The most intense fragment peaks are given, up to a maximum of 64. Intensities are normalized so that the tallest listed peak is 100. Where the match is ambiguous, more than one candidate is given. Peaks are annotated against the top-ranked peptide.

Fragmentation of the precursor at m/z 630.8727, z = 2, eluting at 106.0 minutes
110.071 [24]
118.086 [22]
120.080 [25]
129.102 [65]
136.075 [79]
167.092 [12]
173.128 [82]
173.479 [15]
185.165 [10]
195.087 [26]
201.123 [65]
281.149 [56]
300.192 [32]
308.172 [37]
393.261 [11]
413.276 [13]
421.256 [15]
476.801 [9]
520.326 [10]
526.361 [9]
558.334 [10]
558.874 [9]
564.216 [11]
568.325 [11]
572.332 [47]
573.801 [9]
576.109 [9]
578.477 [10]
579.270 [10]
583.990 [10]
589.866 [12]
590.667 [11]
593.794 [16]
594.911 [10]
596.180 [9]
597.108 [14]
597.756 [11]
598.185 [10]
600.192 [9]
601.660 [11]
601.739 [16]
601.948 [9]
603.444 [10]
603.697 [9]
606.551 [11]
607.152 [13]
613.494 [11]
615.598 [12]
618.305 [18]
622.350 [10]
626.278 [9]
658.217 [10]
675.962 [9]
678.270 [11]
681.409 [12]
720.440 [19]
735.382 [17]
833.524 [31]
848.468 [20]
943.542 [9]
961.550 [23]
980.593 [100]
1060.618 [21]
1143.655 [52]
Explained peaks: imm H = 110.071, y(1)+ = 118.086, imm F = 120.080, imm Y = 136.075, int(GH-CO) = 167.092, a(2)+ = 173.128, int(GH) = 195.087, b(2)+ = 201.123, y(2)+ = 281.149, b(3)+ = 300.192, int(LGH) = 308.172, b(4)+ = 413.276, int(LLGH) = 421.256, b(5)+ = 526.361, b(10)++ = 572.332, b(7)+ = 720.440, y(6)+ = 735.382, b(8)+ = 833.524, y(7)+ = 848.468, y(8)+ = 961.550, b(9)+ = 980.593, y(9)+ = 1060.618, b(10)+ = 1143.655
Proposed peptide: SLVLLGHIFYV
Certainty: 0.99
Mods: none | Formula: C63H97N13O14 | Calculated mass: 1259.7278 Da | Bond coverage: 8 of 10 | Measured neutral mass: 1259.731 Da | Order not fixed by the main ion series: S1-L2, G6-H7

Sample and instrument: Sample source (organism): Homo sapiens. Sample details: run type: fraction series; strain: SK-N-MC expressing HLA-A*02:01; material: cells; health: Ewing sarcoma; treatment: interferon gamma; dose: 100 IU/mL; time: 24 h; extract: HLA class I peptides (bb7.2 immunoprecipitation); fraction: 4. There was no protease digestion in this experiment. Acquisition details: instrument Orbitrap Fusion, fragmentation HCD.